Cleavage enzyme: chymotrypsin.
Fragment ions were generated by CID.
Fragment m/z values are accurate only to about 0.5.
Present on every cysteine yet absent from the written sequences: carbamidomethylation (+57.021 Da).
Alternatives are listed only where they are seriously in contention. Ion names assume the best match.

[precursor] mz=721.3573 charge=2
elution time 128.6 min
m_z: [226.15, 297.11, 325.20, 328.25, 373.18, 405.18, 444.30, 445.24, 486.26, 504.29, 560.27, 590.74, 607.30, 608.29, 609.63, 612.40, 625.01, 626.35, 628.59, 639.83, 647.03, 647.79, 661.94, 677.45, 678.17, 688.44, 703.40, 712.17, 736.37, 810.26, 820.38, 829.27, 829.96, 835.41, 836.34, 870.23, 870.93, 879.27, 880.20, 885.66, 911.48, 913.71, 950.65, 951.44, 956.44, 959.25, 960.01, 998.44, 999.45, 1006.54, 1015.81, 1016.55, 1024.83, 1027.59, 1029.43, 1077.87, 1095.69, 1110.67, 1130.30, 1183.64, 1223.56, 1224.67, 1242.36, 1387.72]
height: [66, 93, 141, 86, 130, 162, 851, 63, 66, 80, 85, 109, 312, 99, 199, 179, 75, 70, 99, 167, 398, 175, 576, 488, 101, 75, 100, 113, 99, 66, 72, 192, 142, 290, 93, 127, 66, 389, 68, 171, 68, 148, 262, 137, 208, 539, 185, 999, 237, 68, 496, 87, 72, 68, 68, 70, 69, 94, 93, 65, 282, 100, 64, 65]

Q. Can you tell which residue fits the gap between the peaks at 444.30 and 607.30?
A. Gap of 163.00 observed, consistent with residue mass 163.06 for tyrosine (Y).

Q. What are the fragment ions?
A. [(998.44, "b8+"), (444.30, "y5+"), (607.30, "y6+"), (835.41, "b7+"), (1223.56, "b11+"), (999.45, "b8+ 13C"), (956.44, "y9+"), (373.18, "b3+"), (712.17, "precursor-H2O++"), (1224.67, "b11+ 13C"), (736.37, "y7-H2O+"), (608.29, "y6+ 13C"), (836.34, "b7+ 13C"), (688.44, "b6+"), (1095.69, "b9+"), (486.26, "b4+"), (445.24, "y5+ 13C")]

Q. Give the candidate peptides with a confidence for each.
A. VCLISDFYPGAVT - high, 99%

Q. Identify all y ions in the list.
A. y5, y6 and y9.